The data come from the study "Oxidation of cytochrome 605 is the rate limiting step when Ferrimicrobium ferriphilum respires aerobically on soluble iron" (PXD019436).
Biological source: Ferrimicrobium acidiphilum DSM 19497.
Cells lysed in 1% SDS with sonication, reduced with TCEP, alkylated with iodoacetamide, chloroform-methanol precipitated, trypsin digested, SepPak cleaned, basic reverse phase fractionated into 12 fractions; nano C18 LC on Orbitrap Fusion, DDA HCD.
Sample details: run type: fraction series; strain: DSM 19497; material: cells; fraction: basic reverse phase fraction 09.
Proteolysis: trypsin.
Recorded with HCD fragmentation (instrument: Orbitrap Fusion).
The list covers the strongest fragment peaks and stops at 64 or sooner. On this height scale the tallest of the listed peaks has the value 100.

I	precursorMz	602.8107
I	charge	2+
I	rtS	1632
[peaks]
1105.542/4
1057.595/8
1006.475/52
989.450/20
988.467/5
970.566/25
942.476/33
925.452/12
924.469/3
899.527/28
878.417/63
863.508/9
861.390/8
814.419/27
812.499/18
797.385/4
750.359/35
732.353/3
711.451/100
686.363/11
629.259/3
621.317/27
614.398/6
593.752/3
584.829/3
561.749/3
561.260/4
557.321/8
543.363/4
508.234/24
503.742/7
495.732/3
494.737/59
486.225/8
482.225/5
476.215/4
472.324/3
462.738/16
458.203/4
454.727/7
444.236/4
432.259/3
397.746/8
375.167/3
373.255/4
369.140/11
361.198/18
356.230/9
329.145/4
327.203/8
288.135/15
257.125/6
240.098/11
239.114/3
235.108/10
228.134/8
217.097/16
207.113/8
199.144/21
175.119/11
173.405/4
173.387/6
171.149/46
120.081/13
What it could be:
1) VVQQELM(ox)WR	99%
Mods: oxidation on M7
Elemental formula: C53H85N15O15S
Calculated monoisotopic mass: 1203.6070 Da
Bond coverage: 8 of 8
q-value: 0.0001
From protein: Membrane protein insertase YidC (yidC, A0A0D8FU09)
Residues: 242-250
Residues the ladder does not order: none
Peak labels: 171.149 (a2); 175.119 (y1); 199.144 (b2); 228.134 (VQ internal); 257.125 (QQ internal); 327.203 (b3); 361.198 (y2); 444.236 (y3-CH4SO); 494.737 (y7-H2O^2+); 503.742 (y7^2+); 508.234 (y3); 557.321 (y4-CH4SO); 621.317 (y4); 686.363 (y5-CH4SO); 732.353 (y5-H2O); 750.359 (y5); 814.419 (y6-CH4SO); 861.390 (y6-NH3); 878.417 (y6); 942.476 (y7-CH4SO); 988.467 (y7-H2O); 989.450 (y7-NH3); 1006.475 (y7); 1105.542 (y8)
Probably mixed in: FSASTPAAVVVR, 2+, precursor 602.84. Ions: 235.108 (b2); 373.255 (y3); 472.324 (y4); 543.363 (y5); 614.398 (y6); 711.451 (y7); 812.499 (y8); 899.527 (y9); 970.566 (y10); 1057.595 (y11)